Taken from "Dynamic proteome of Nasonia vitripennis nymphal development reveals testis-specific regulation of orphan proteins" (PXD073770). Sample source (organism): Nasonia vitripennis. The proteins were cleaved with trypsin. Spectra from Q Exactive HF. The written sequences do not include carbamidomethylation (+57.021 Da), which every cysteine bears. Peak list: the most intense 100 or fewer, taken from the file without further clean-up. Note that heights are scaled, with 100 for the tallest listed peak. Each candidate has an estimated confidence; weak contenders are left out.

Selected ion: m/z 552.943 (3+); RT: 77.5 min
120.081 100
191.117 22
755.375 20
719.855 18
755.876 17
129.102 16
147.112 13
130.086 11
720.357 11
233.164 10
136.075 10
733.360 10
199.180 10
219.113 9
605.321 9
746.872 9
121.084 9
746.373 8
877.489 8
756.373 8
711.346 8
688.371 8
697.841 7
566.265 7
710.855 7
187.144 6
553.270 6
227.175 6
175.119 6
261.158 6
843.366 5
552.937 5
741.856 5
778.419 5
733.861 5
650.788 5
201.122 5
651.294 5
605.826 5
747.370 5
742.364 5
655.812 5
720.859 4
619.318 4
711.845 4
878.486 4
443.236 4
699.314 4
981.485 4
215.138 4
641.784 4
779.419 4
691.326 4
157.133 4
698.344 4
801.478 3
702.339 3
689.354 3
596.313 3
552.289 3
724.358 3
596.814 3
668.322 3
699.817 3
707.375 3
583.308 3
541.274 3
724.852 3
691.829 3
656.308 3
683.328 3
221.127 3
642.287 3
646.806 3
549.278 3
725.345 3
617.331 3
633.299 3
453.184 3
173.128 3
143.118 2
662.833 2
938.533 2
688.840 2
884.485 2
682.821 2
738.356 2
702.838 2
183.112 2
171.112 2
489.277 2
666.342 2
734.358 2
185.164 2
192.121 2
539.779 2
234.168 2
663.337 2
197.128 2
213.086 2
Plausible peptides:
#1 FANDIGTITLESPIK and a calcium ion in place of two protons (+37.947 Da), position not fixed by the fragments (90%)
Species: Nasonia vitripennis
Fragment matches:
m/z 120.08: imm(F)
m/z 121.08: imm(F) isotope
m/z 129.10: y1-H2O
m/z 130.09: y1-NH3
m/z 143.12: int(IG-CO)
m/z 147.11: y1
m/z 171.11: int(IG)
m/z 187.14: int(TI-CO)
m/z 191.12: a2
m/z 192.12: a2 isotope
m/z 197.13: int(TI-H2O)
m/z 215.14: int(TI)
m/z 219.11: b2
m/z 539.78: y10-H2O(2+)
m/z 596.31: y11-H2O(2+)
m/z 596.81: y11-H2O(2+) isotope
m/z 605.32: y11(2+)
m/z 605.83: y11(2+) isotope
m/z 662.83: y12(2+)
m/z 663.34: y12(2+) isotope
m/z 710.86: y13-H2O(2+)
m/z 711.35: y13-NH3(2+)
m/z 711.85: y13-NH3(2+) isotope
m/z 719.86: y13(2+)
m/z 720.36: y13(2+) isotope
m/z 720.86: y13(2+) 2nd isotope
m/z 724.36: y6
m/z 746.37: y14-H2O(2+)
m/z 746.87: y14-H2O(2+) isotope
m/z 747.37: y14-H2O(2+) 2nd isotope
m/z 755.38: y14(2+)
m/z 755.88: y14(2+) isotope
m/z 756.37: y14(2+) 2nd isotope